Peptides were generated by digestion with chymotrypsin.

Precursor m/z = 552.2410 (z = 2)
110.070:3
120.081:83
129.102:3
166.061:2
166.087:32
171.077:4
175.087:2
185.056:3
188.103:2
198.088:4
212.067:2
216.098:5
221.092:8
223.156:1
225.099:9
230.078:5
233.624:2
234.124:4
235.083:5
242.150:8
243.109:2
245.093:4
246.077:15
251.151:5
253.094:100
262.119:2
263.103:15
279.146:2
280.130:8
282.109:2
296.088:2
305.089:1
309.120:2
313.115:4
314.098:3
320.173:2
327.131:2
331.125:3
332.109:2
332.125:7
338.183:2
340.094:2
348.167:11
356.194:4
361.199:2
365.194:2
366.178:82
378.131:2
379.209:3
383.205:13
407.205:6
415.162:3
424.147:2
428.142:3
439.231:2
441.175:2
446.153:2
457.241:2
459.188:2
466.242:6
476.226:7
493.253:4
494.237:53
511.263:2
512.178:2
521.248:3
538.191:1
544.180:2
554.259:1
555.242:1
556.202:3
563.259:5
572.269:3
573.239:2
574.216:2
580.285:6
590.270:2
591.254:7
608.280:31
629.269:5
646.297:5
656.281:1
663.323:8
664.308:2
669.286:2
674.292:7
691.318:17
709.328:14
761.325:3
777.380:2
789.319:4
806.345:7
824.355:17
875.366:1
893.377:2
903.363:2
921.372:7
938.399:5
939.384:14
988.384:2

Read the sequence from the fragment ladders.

Precursor: m/z 552.2410; charge: 2+; neutral mass: 1102.467 Da.

Take a proton (1.007) as the start and read the b series from the N-terminus:
b2 253.094: +252.087 = possibly D + H (order not shown)
b3 366.178: +113.084 = L/I
b4 494.237: +128.059 = Q
b5 608.280: +114.043 = N
b6 709.328: +101.048 = T
b7 824.355: +115.027 = D
b8 938.399: +114.044 = N
The whole peptide (MH+ - H2O) lies 147.07 above the last b ion, matching F

Partial sequence: <gap 252.087>LQNTDNF. L is written for L/I.

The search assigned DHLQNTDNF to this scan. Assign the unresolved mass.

252.087 = DH (calculated 252.086)
Total: 1102.468 Da calculated, 1102.467 Da from the precursor.

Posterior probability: 0.99
Labelled peaks: y1 = 166.087, y2 = 280.130, b2 = 253.094, b3 = 366.178, b4 = 494.237, b5 = 608.280, b6 = 709.328, b7 = 824.355, b8 = 938.399, y2-H2O = 262.119, y2-NH3 = 263.103, y3-NH3 = 378.131, b2-H2O = 235.083, b3-H2O = 348.167, b4-H2O = 476.226, b5-H2O = 590.270, b5-NH3 = 591.254, b6-H2O = 691.318, b7-H2O = 806.345, b8-NH3 = 921.372, a2 = 225.099, a3 = 338.183, a4 = 466.242, a5 = 580.285, internal NT-CO = 188.103, internal NT-H2O = 198.088, internal NT = 216.098, internal HL-CO = 223.156, internal DN = 230.078, internal LQ = 242.150, internal QN = 243.109, internal HL = 251.151, internal NTD-H2O = 313.115, internal NTD = 331.125, internal LQN = 356.194, internal HLQ = 379.209, internal LQNT = 457.241, internal QNTD = 459.188, internal HLQN = 493.253, imm. H = 110.070, imm. F = 120.081